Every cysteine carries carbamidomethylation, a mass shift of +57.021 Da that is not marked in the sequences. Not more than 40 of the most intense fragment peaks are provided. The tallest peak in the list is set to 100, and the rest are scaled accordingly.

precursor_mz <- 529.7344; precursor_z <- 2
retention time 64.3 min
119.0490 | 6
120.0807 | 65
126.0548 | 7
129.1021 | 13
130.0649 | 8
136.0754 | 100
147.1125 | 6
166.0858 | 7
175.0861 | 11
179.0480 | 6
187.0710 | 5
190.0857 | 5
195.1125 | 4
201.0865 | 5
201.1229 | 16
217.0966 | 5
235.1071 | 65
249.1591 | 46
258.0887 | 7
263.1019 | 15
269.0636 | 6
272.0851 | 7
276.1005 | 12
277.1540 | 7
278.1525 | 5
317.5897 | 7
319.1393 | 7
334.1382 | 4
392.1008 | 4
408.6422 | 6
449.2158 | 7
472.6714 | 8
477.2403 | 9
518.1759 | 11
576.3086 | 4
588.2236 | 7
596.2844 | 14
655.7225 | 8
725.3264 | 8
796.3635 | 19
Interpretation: DFAEFGNMK
Reliability: high
Mods: none
Elemental formula: C47H67N11O15S
Calculated mass: 1057.4539 Da
Intensity explained: 41%
Bonds covered: 6 of 8
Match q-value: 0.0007
Observed mass: 1057.454 Da
Labelled peaks: {"a2": 235.1071, "F immonium": 120.0807, "y7": 796.3635, "b2": 263.1019, "y5": 596.2844, "y1-H2O": 129.1021, "y6": 725.3264, "y4": 449.2158, "internal-FGN": 319.1393, "y1": 147.1125, "y2": 278.1525, "b3": 334.1382}

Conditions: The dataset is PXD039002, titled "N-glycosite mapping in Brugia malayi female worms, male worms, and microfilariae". Species of origin: Brugia malayi. Proteins were digested with trypsin. Mass spectrometer Q Exactive, fragmentation HCD.